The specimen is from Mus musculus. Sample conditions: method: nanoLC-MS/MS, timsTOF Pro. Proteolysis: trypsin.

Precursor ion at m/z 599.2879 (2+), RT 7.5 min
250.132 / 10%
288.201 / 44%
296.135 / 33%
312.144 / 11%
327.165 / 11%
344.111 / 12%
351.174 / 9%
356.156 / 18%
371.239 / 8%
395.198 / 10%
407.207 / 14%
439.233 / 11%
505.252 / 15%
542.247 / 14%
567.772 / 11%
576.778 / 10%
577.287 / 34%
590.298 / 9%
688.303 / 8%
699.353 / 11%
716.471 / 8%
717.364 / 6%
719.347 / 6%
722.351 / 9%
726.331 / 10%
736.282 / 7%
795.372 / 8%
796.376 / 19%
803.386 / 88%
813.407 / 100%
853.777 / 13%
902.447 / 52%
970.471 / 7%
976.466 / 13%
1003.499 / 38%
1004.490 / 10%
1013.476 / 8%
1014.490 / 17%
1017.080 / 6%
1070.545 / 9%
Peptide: H(+57.02)TVDDGLDIR 45% / (+57.02)-HTVDDGLDIR 45%
Species: Mus musculus
Interpreted peaks, taking the likeliest candidate: 803.386 [y7], 902.447 [y8], 288.201 [y2], 1003.499 [y9], 296.135 [b2], 395.198 [b3], 590.298 [precursor-H2O 2+], 795.372 [b7]